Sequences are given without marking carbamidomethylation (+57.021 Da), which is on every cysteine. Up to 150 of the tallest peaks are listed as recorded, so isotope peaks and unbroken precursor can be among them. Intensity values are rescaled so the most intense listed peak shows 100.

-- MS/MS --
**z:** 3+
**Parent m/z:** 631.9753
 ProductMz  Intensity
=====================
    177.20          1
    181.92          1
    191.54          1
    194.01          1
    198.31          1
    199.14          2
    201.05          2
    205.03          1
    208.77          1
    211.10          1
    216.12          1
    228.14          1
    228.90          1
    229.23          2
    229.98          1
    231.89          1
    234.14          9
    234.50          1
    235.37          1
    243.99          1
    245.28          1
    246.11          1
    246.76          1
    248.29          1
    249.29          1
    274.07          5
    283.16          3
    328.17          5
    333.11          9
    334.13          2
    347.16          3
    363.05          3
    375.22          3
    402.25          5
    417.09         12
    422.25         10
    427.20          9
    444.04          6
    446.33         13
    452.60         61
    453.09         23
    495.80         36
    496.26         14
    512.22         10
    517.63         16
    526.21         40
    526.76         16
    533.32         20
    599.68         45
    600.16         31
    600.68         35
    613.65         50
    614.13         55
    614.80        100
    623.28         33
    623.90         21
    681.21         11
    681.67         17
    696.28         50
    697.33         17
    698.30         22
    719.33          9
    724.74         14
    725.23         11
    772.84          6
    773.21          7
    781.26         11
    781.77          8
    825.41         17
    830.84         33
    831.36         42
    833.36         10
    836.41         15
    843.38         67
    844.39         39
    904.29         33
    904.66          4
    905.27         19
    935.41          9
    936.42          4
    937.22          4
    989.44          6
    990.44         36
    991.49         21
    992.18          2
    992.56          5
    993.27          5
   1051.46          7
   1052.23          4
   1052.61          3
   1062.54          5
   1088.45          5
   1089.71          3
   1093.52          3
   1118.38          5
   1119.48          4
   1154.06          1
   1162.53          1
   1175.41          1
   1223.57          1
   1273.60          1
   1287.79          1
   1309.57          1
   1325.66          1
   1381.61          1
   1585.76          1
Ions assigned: y2 = 234.14 | y3 = 333.11 | y4 = 446.33 | y5 = 533.32 | y6 = 696.28 | y7 = 843.38 | y7 2+ = 422.25 | y8 = 990.44 | y8 2+ = 495.80 | b6 = 719.33 | b7 = 833.36 | b7 2+ = 417.09 | b8 = 904.29 | b8 2+ = 452.60 | b9 = 1051.46 | b9 2+ = 526.21 | b10 2+ = 599.68 | b11 2+ = 681.21 | b12 2+ = 724.74 | b13 2+ = 781.26 | b14 2+ = 831.36 | y7-H2O = 825.41 | b9-NH3 2+ or b9-H2O 2+ = 517.63 | y6 isotope = 697.33 | y7 isotope = 844.39 | y8 isotope = 991.49
ID: RNDEGFNAFFYSLVSK, near certain, 99%
Modified residues: none | Molecular formula: C87H124N22O26 | Calculated mass: 1892.9057 Da | Mass error: -0.9 ppm | Share of listed intensity explained: 50% | Cleavages seen: 9 of 15 | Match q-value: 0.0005 | Source protein: General transcription and DNA repair factor IIH helicase/translocase subunit XPB/SSL2 (SSL2, Q00578) | Residues: 696-711 | Protein's organism: Saccharomyces cerevisiae | Neutral mass: 1892.904 Da

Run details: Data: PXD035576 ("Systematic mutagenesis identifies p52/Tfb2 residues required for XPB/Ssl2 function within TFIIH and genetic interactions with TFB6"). This one is from Saccharomyces cerevisiae. The sample: material: Rad3-protein A immunoprecipitate (TFIIH) from whole-cell extract; medium: CSM minus leucine; extract: IgG pull-down, TEV elution, trypsin digest. The proteins underwent trypsin digestion. Instrument of acquisition: Orbitrap Eclipse. Fragment m/z values are accurate only to about 0.5.